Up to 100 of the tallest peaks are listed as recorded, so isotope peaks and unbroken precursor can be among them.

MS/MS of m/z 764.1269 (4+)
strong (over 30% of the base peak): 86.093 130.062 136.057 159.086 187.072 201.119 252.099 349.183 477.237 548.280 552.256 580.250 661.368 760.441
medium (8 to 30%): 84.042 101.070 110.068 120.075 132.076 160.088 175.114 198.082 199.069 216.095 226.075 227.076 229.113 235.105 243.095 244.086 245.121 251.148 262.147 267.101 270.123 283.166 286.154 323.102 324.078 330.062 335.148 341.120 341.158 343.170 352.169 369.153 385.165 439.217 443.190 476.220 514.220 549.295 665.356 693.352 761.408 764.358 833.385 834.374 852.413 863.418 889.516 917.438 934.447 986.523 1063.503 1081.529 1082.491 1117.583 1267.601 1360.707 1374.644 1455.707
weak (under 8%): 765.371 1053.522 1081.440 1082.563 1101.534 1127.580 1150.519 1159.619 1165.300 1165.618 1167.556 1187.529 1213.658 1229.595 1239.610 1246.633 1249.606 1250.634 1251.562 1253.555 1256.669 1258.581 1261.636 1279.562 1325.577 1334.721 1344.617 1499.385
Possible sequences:
* AEQNHLASTEWVDIVNENNEVIAQSSR (confidence 0.99)
Mods: none
Chemical formula: C128H201N39O48
Error: +9.8 ppm
Share of listed intensity explained: 38%
Bonds covered: 14 of 26
Annotation:
  175.114 y1+
  262.147 y2+
  349.183 y3+
  477.237 y4+
  548.280 y5+
  661.368 y6+
  760.441 y7+
  1117.583 y10+
  1246.633 y11+
  443.190 b4+
  580.250 b5+
  693.352 b6+
  1081.529 b10+
  1267.601 b11+
  1253.555 b22++
  245.121 y2-NH3+
  986.523 y9-NH3+
  1229.595 y11-NH3+
  833.385 b8-H2O+
  834.374 b8-NH3+
  934.447 b9-H2O+
  1063.503 b10-H2O+
  1249.606 b11-H2O+
  1344.617 b24-NH3++
  552.256 a5+
  84.042 immonium E-H2O
  101.070 immonium Q

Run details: The digest was prepared with trypsin.